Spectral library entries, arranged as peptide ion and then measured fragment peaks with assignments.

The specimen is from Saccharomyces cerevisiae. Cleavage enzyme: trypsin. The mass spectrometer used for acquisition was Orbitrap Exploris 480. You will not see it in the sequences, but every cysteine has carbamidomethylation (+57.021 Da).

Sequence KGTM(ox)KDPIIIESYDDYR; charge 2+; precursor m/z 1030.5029
109.563 | 16; 121.101 | 27; 123.080 | 34; 125.060 | 23; 129.103 | 21
131.086 | 25; 133.101 | 21; 149.096 | 29; 167.106 | 20; 169.348 | 18
175.116 | 18 y1; 179.107 | 38; 185.131 | 23; 203.108 | 19; 223.132 | 21
338.182 | 387 y2; 370.209 | 50 b4-64; 453.210 | 63 y3; 471.271 | 26; 498.303 | 72 b5-64
517.313 | 22; 543.317 | 17; 562.301 | 77 b5; 595.318 | 113; 613.330 | 155 b11-17^2
659.320 | 68 b6-18; 677.327 | 189 b6; 818.335 | 68 y6; 823.473 | 32; 861.911 | 21 b15^2
887.449 | 23 b8; 934.452 | 32 b16-18^2; 936.555 | 51 b9-64; 947.378 | 59 y7; 966.451 | 55 y16^2
989.500 | 102; 998.505 | 1000 p-64^2; 1000.558 | 28 b9; 1021.494 | 114 p-18^2; 1022.975 | 21
1049.648 | 21; 1060.456 | 130 y8; 1173.536 | 114 y9; 1174.522 | 19; 1178.654 | 25
1286.626 | 29 y10; 1383.682 | 743 y11; 1431.642 | 21; 1498.718 | 199 y12; 1543.807 | 41 b14-64
1626.807 | 56 y13; 1658.840 | 89; 1722.837 | 82 b15
How sure: 99%

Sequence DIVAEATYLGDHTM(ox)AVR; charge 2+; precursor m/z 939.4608
107.049 | 100; 107.086 | 86; 109.065 | 122; 119.086 | 110; 123.081 | 112
125.060 | 82; 131.086 | 246; 133.066 | 93; 133.102 | 88; 149.096 | 206
151.074 | 135; 153.091 | 101; 157.102 | 97; 165.090 | 95; 167.107 | 127
171.115 | 155 internal VA; 175.119 | 152 y1; 177.092 | 167; 187.110 | 93; 193.123 | 107
201.087 | 139 internal AE; 201.124 | 486 a2; 227.506 | 110; 229.118 | 1000 b2; 263.167 | 114
274.189 | 109 y2; 300.155 | 195 internal VAE; 328.186 | 791 b3; 399.224 | 369 b4; 454.231 | 95
500.268 | 139 a5; 528.267 | 233 b5; 587.271 | 88; 589.792 | 91 y10^2; 599.308 | 141 b6
643.829 | 109 y12-64^2; 666.371 | 295 y6-64; 675.829 | 138 y12^2; 682.342 | 233 b7-18; 700.348 | 104 b7
730.364 | 352 y6; 731.355 | 152 y13-18^2; 740.357 | 111 y13^2; 743.874 | 134; 775.867 | 224 y14^2
793.399 | 85; 838.413 | 528 y8-64; 839.430 | 101; 845.407 | 256 y7; 902.416 | 871 y8
907.457 | 247 p-64^2; 951.499 | 562 y9-64; 1015.497 | 604 y9; 1114.552 | 363; 1178.553 | 506 y10
1215.614 | 402 y11-64; 1279.606 | 681 y11; 1286.643 | 482 y12-64; 1350.653 | 521 y12; 1415.683 | 272 y13-64
1479.675 | 314 y13; 1486.720 | 343 y14-64; 1550.723 | 360 y14; 1585.797 | 95 y15-64
How sure: 99%